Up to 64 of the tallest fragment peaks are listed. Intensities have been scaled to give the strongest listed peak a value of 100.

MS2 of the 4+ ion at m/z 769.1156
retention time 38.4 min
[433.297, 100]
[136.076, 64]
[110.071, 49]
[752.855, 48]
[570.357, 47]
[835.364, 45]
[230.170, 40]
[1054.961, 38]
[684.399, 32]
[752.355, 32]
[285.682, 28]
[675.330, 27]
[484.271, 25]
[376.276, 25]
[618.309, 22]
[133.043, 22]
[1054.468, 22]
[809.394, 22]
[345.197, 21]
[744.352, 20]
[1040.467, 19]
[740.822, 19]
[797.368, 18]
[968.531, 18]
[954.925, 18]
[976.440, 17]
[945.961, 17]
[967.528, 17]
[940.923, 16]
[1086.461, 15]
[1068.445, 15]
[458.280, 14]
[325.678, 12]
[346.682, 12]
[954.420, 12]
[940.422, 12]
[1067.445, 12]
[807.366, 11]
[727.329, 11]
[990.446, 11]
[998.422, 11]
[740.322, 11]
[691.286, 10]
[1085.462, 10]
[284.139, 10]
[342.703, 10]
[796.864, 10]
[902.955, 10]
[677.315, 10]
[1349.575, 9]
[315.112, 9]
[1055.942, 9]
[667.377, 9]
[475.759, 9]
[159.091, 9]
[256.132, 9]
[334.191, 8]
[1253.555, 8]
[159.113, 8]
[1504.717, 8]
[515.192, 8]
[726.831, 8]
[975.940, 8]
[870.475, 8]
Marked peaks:
| m/z | ion |
|---|---|
| 110.071 | immonium H |
| 133.043 | immonium C(cam) |
| 136.076 | immonium Y |
| 159.091 | immonium W |
| 230.170 | cleaved tag |
| 284.139 | internal-PW |
| 285.682 | y3++ |
| 315.112 | internal-PGC(cam) |
| 334.191 | y4-NH3++ |
| 342.703 | y4++ |
| 345.197 | b1 |
| 376.276 | y1 |
| 433.297 | y2 |
| 458.280 | b2 |
| 475.759 | y6-NH3++ |
| 484.271 | y6++ |
| 570.357 | y3 |
| 618.309 | b3 |
| 667.377 | y4-NH3 |
| 675.330 | b4 |
| 684.399 | y4 |
| 752.355 | y11++ |
| 752.855 | y11++ M+1 |
| 807.366 | a5 |
| 835.364 | b5 |
| 870.475 | y5 |
| 967.528 | y6 |
| 968.531 | y6 M+1 |
| 998.422 | b6 |
| 1067.445 | b7-H2O |
| 1068.445 | b7-H2O M+1 |
| 1085.462 | b7 |
| 1253.555 | b9-H2O |
| 1349.575 | b22++ |
Interpretation: (tmt)-DLC(cam)GC(cam)YSVSSVLPGC(cam)AEPWNHGK(tmt) plus a sodium ion in place of a proton (+21.982 Da), site not determined
Assignment confidence: 90%
From protein: Immunoglobulin heavy constant alpha 1 (IGHA1, P01876); Protein positions: 178-200

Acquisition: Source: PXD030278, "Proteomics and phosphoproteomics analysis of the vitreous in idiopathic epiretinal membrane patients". This one is from Homo sapiens. Sample details: material: vitreous humor. Protein cleavage by trypsin. Fragmentation was carried out by HCD, with Orbitrap Exploris 480 as the instrument.